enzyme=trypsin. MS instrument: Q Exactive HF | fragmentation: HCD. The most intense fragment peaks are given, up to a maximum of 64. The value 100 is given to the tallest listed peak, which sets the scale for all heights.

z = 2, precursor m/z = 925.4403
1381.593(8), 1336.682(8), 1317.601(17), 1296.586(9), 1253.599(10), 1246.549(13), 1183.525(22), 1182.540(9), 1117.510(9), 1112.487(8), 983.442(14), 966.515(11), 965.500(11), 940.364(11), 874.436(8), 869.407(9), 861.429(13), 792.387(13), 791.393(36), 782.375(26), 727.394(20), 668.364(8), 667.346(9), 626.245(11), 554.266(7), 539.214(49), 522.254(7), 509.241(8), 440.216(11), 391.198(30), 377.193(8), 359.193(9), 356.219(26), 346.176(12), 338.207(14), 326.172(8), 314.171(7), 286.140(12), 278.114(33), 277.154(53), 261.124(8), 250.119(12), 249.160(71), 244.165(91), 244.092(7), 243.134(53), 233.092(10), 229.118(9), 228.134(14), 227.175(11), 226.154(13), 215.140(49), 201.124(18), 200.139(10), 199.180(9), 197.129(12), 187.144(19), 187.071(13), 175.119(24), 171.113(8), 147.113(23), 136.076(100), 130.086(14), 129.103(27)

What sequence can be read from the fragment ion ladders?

The neutral mass of the precursor (m/z 925.4403, 2+) is 1848.866 Da.

Series: y; read from: C-terminus; start: water plus a proton (19.018):
y1 147.113: +128.095 = K
y2 244.165: +97.052 = P
y3 359.193: +115.028 = D
y4 522.254: +163.061 = Y
y6 782.375: +260.121 = a gap (could be L/I + M(+15.99), or P + Y, in either order)
y7 869.407: +87.032 = S
y8 983.442: +114.035 = N
y9 1112.487: +129.045 = E
y10 1183.525: +71.038 = A
Gap between the last y ion and the whole peptide (MH+): 666.35 = a gap, left open

The b series is read from the N-terminus and starts from a proton (1.007):
b2 277.154: +276.147 = a gap (could be L/I + Y, in either order)
b3 440.216: +163.062 = Y
b4 554.266: +114.050 = N
b5 667.346: +113.080 = L/I

These singly charged ions give only part of the sequence: (276.147 Da)YNLAENS(260.121 Da)YDPK. L stands for leucine or isoleucine, which have the same mass.

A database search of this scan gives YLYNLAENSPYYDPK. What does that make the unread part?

Gap 276.147 -> YL (276.147)
Gap 260.121 -> PY (260.116)
Its calculated mass is 1848.857 Da, and the precursor gives 1848.866.

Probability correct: 0.99
Marked peaks: 136.08 = imm. Y | 244.17 = y(2)+ | 249.16 = a(2)+ | 277.15 = b(2)+ | 539.21 = internal PYYD | 391.20 = internal LYN | 129.10 = y(1)-H2O+ | 782.38 = y(6)+ | 147.11 = y(1)+ | 1183.53 = y(10)+ | 130.09 = y(1)-NH3+ | 983.44 = y(8)+ | 226.15 = y(2)-H2O+ | 440.22 = b(3)+ | 667.35 = b(5)+ | 359.19 = y(3)+ | 869.41 = y(7)+ | 1112.49 = y(9)+ | 314.17 = internal LAE | 554.27 = b(4)+ | 522.25 = y(4)+